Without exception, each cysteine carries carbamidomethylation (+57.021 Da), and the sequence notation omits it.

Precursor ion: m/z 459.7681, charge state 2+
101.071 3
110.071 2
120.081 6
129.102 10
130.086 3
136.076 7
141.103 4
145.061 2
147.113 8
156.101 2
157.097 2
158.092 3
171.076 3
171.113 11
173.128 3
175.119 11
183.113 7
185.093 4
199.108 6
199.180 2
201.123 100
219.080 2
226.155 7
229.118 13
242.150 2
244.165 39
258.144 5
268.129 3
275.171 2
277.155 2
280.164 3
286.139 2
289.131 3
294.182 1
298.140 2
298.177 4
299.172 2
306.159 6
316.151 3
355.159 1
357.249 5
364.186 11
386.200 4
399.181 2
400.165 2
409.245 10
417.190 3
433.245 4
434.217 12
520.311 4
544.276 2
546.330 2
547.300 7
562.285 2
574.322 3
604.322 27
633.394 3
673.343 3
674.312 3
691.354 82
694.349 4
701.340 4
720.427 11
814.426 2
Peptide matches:
- TPSLYIPK, probability 0.99
Modifications: none; Chemical formula: C44H71N9O12; Calculated monoisotopic mass: 917.5222 Da; Share of listed intensity explained: 31%; Order taken from the database: none
Ion assignments: 147.113 (y1 +K), 244.165 (y2 +P), 357.249 (y3 +I), 520.311 (y4 +Y), 633.394 (y5 +L), 720.427 (y6 +S), 409.245 (y7²⁺ +P), 199.108 (b2 +TP), 286.139 (b3 +S), 562.285 (b5 +LY), 129.102 (y1-H2O), 130.086 (y1-NH3), 226.155 (y2-H2O), 268.129 (b3-H2O), 544.276 (b5-H2O), 171.113 (a2), 258.144 (a3), 280.164 (internal-PSL-H2O), 298.177 (internal-PSL), 364.186 (internal-SLY), 574.322 (internal-PSLYI), 136.076 (Imm-Y)

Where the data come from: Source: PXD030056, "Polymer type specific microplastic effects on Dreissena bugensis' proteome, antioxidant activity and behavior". Organism(s): Dreissena rostriformis bugensis. The enzyme used for digestion was trypsin. Measured on Q Exactive HF-X.